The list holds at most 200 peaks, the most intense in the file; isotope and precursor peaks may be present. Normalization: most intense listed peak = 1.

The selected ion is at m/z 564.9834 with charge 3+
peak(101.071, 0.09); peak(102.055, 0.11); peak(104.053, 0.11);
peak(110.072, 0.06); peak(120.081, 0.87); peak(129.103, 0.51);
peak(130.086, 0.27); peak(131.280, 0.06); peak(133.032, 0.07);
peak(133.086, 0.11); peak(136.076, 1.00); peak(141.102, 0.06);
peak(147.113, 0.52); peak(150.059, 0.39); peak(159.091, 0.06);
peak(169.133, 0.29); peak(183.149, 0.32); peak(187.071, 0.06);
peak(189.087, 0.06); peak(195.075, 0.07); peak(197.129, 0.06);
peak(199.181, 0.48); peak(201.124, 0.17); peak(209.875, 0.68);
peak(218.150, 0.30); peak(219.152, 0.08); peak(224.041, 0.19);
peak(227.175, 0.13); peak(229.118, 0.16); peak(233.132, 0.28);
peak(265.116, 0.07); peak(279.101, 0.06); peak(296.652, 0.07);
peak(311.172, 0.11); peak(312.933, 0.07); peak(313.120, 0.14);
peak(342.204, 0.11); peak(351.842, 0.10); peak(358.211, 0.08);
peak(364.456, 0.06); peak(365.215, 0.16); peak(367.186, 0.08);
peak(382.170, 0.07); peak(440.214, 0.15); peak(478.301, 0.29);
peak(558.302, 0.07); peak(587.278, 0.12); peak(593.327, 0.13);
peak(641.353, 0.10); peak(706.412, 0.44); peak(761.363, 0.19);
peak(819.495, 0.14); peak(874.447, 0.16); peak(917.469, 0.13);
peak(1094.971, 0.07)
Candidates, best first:
1. M[Oxidation]IDRTQLILDIFAK (0.99)
PTMs: oxidation on M1
Formula: C76H129N19O22S
Monoisotopic mass: 1691.9280 Da
Matched intensity: 45%
Bond coverage: 8 of 13
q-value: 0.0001
Protein: GTPase HflX (hflX, P94478)
Position in protein: 103-116
Protein's organism: Bacillus subtilis
Observed mass: 1691.928 Da
Order taken from the database: M1-Q6
Peak labels: 120.081 (F immonium) | 147.113 (y1+) | 129.103 (y1-H2O+) | 706.412 (y6+) | 218.150 (y2+) | 478.301 (y4+) | 233.132 (a2+) | 130.086 (y1-NH3+) | 761.363 (b6+) | 201.124 (y2-NH3+) | 874.447 (b7+) | 365.215 (y3+) | 819.495 (y7+) | 593.327 (y5+) | 342.204 (internal ILD) | 104.053 (M immonium) | 101.071 (Q immonium) | 219.152 (y2+ M+1) | 197.129 (b2-CH4SO+)

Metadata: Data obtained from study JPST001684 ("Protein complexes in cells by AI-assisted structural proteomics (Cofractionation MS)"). The sample originates from Bacillus subtilis subsp. subtilis str. 168. The study maps protein–protein interactions in Bacillus subtilis by combining in-cell crosslinking MS, co-fractionation MS and AlphaFold-Multimer structure prediction. In this co-fractionation dataset, lysates of cells crosslinked in vivo with DSSO and of untreated cells (three replicates each) were separated by size exclusion chromatography and fractions analysed by label-free LC-MS/MS to compare co-elution profiles. Conditions of this sample: strain: 168. The peptides result from digestion with trypsin. The measurements were made on Q Exactive.